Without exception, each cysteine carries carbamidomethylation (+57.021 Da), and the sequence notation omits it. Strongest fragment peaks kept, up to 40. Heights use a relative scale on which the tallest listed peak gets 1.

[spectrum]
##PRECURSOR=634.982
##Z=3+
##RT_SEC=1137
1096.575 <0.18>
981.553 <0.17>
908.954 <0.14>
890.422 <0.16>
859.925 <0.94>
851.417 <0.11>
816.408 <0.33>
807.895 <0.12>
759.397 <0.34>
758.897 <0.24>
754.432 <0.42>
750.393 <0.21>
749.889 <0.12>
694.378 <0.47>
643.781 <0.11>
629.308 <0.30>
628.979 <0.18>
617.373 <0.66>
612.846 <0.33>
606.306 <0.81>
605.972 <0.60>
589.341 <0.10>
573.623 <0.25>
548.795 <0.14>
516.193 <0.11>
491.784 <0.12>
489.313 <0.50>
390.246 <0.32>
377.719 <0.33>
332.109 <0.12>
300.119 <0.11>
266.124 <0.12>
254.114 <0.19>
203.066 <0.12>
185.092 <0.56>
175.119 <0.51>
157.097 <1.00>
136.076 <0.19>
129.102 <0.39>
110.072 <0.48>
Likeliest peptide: SPSDEYKDNLHQVSKR
Estimated probability: 99%
Monoisotopic mass: 1901.9232 Da; Share of listed intensity explained: 93%; Bond coverage: 13 of 15; Neutral mass: 1901.924 Da; Order not fixed by the main ion series: N9-L10, S14-K15
Peak assignments: 157.097 [a2]; 859.925 [y14++]; 606.306 [y15+++ iso1]; 617.373 [y5]; 605.972 [y15+++]; 185.092 [b2]; 175.119 [y1]; 489.313 [y4]; 110.072 [immonium H]; 694.378 [y11++]; 754.432 [y6]; 759.397 [y12++ iso1]; 816.408 [y13++]; 377.719 [y6++]; 612.846 [y10++]; 390.246 [y3]; 629.308 [precursor-NH3+++]; 573.623 [y14+++]; 758.897 [y12++]; 750.393 [y12-H2O++ iso1]; 254.114 [b3-H2O]; 136.076 [immonium Y]; 628.979 [precursor-H2O+++]; 1096.575 [y9]; 981.553 [y8]; 548.795 [y9++]; 807.895 [y13-NH3++]; 203.066 [internal SD]; 749.889 [y12-H2O++]; 266.124 [internal HQ]; 332.109 [internal SDE]; 643.781 [b11++]; 300.119 [internal PSD]; 851.417 [y14-NH3++]; 516.193 [b5]

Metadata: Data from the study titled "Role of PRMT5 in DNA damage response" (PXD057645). Organism: Homo sapiens. Recorded for this sample: treatment: untreated. enzyme=trypsin. Recorded with HCD fragmentation (instrument: Orbitrap Exploris 240).